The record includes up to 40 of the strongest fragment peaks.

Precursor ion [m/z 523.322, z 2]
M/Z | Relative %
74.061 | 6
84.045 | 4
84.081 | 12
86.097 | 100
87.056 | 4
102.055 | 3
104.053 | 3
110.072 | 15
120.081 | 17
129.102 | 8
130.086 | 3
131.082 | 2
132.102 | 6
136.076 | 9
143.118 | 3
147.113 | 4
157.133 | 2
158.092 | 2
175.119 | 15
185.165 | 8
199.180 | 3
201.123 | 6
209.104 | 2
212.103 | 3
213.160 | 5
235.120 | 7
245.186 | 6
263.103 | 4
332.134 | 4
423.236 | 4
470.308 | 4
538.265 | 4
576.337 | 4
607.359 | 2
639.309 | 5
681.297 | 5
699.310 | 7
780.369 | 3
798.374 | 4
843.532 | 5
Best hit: unidentified
Measured neutral mass: 1044.629 Da

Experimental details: Organism(s): Homo sapiens. Sample conditions: material: cerebral thrombus; clinical group: acute ischemic stroke with large vessel occlusion; treatment: mechanical thrombectomy; extract: gel portion 130-40 kDa, in-gel tryptic digest. enzyme=trypsin. Precursors were fragmented using HCD; instrument: Q Exactive.